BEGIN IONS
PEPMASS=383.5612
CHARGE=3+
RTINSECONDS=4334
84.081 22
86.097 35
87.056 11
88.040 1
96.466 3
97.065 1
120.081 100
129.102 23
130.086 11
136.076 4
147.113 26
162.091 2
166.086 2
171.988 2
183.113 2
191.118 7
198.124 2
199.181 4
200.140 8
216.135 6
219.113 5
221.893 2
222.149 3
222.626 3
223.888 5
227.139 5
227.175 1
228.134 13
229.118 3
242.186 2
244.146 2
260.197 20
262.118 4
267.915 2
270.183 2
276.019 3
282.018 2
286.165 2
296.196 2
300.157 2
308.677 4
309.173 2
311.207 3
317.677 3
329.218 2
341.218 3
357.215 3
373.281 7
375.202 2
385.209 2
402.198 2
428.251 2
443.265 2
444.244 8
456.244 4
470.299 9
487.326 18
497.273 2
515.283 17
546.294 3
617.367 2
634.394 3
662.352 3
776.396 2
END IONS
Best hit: SKLDAFNIIK
ID confidence: 99%
Close rivals: n/a
PTMs: none
Chemical formula: C53H89N13O15
Calculated mass: 1147.6601 Da
Bond coverage: 8 of 9
Neutral mass: 1147.662 Da
Order not shown by the fragments: S1-K2
Peaks accounted for: imm(K-NH3) = 84.081; imm(L/I) = 86.097; imm(N) = 87.056; imm(D) = 88.040; imm(F) = 120.081; y1-H2O = 129.102; y1-NH3 = 130.086; y1 = 147.113; int AF-CO = 191.118; b2-H2O = 198.124; int II-CO = 199.181; int NI-CO = 200.140; b2 = 216.135; int AF = 219.113; b4^2 = 222.626; int II = 227.175; int NI = 228.134; int LD = 229.118; y2-H2O = 242.186; y2 = 260.197; int FN = 262.118; int LDA = 300.157; b3-H2O = 311.207; b3 = 329.218; int NII = 341.218; int KLD = 357.215; y3 = 373.281; int FNI = 375.202; int KLDA = 428.251; b4 = 444.244; y4-NH3 = 470.299; y4 = 487.326; b5-H2O = 497.273; b5 = 515.283; y5-NH3 = 617.367; y5 = 634.394; b6 = 662.352; b7 = 776.396

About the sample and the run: Organisms in this study: Caenorhabditis briggsae and Pristionchus pacificus. Conditions of this sample: material: whole animals (gravid adults); genotype: wild type; treatment: IgG control (rabbit IgG); time: adult; extract: immunoprecipitation. Protease: trypsin. Measured on Q Exactive Plus (HCD).